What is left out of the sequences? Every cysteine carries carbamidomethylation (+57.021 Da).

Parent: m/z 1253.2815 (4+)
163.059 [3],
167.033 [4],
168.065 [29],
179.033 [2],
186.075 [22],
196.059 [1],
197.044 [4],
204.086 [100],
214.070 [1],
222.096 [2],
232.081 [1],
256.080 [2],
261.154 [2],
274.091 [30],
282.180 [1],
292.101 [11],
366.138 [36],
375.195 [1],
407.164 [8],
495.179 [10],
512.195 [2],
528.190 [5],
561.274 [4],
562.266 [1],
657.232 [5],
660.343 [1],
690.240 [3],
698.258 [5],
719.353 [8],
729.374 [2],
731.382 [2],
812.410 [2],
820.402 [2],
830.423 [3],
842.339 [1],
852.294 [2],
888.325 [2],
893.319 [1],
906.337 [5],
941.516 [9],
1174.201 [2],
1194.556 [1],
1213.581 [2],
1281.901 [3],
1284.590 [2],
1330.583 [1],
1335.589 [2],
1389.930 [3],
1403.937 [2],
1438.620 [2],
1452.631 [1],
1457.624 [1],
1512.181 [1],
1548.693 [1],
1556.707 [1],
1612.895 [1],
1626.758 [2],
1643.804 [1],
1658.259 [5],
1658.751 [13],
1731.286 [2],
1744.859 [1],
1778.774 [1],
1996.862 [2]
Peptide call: unassigned
Observed mass: 5009.097 Da

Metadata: The protein sample was treated with trypsin for digestion. Peptides were fragmented with HCD.